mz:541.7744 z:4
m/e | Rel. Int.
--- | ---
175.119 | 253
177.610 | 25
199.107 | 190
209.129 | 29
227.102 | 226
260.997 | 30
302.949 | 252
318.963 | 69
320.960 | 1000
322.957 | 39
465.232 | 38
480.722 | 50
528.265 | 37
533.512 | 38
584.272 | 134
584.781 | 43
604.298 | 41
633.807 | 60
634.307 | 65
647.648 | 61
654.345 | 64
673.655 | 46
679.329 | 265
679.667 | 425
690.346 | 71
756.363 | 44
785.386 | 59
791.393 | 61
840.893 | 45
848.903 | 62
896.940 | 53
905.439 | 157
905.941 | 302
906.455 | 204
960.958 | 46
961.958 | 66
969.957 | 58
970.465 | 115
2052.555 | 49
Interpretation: KPELDAMLVAQSVAQQLER with a calcium ion in place of two protons (+37.947 Da); the site is not settled
Assignment confidence: 90%
Protein: Small ribosomal subunit protein uS3 (rpsC, Q9HWE1)
Species: Pseudomonas aeruginosa
Fragment assignments: 175.12 -> y1 | 209.13 -> b2-17 | 584.27 -> y10^2+ | 633.81 -> y11^2+ | 634.31 -> y11^2+ M+1 | 654.35 -> b6 | 690.35 -> y12^2+ | 785.39 -> b7 | 791.39 -> y14^2+ | 848.90 -> y15^2+ | 896.94 -> y16-17^2+ | 905.44 -> y16^2+ | 905.94 -> y16^2+ M+1 | 960.96 -> y17-18^2+ | 969.96 -> y17^2+ | 970.47 -> y17^2+ M+1

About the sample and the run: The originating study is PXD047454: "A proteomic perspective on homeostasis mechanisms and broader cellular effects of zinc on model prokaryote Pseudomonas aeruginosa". The sample analysed here came from Pseudomonas aeruginosa PAO1. The sample: material: cells; medium: M9 minimal medium; time: 16 h (mid-log phase). Cleavage enzyme: trypsin. Measured on Q Exactive.